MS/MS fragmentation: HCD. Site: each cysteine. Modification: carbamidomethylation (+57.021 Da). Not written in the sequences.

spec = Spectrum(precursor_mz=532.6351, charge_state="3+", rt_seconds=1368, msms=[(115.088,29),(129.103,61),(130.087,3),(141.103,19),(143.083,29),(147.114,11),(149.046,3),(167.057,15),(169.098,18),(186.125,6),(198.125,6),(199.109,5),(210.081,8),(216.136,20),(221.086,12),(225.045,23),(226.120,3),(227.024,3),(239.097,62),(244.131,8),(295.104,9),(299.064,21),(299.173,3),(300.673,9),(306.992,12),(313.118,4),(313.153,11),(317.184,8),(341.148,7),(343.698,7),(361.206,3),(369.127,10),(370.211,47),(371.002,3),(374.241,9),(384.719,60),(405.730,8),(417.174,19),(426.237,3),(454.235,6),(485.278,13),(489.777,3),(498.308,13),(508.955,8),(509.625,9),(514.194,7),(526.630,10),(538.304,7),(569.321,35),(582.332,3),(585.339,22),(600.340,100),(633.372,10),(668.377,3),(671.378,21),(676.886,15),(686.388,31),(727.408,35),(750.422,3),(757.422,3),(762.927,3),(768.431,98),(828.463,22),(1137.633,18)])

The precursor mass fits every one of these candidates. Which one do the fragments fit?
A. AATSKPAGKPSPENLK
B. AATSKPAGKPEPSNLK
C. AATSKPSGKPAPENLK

C, that is, AATSKPSGKPAPENLK. The b and y ions that match come to 13 for A, 11 for B and 16 for C.

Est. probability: 99%
Peak identities: [(147.114, "y1 +K"), (374.241, "y3 +NL"), (600.340, "y5 +PE"), (300.673, "y5 2+"), (671.378, "y6 +A"), (768.431, "y7 +P"), (384.719, "y7 2+"), (1137.633, "y11"), (569.321, "y11 2+"), (633.372, "y12 2+ +K"), (676.886, "y13 2+ +S"), (727.408, "y14 2+ +T"), (762.927, "y15 2+ +A"), (508.955, "y15 3+"), (143.083, "b2 +AA"), (244.131, "b3 +T"), (828.463, "b9"), (129.103, "y1-H2O"), (130.087, "y1-NH3"), (485.278, "y4-H2O"), (582.332, "y5-H2O"), (750.422, "y7-H2O"), (668.377, "y13-NH3 2+"), (226.120, "b3-H2O"), (313.153, "b4-H2O"), (538.304, "b6-H2O"), (405.730, "b9-H2O 2+"), (489.777, "b11-H2O 2+"), (115.088, "a2"), (216.136, "a3"), (526.630, "parent-H2O 3+"), (141.103, "internal-PA-CO"), (169.098, "internal-PA"), (186.125, "internal-GK"), (299.173, "internal-TSK-H2O"), (317.184, "internal-TSK"), (341.148, "internal-PEN"), (370.211, "internal-KPSG"), (454.235, "internal-PENL")]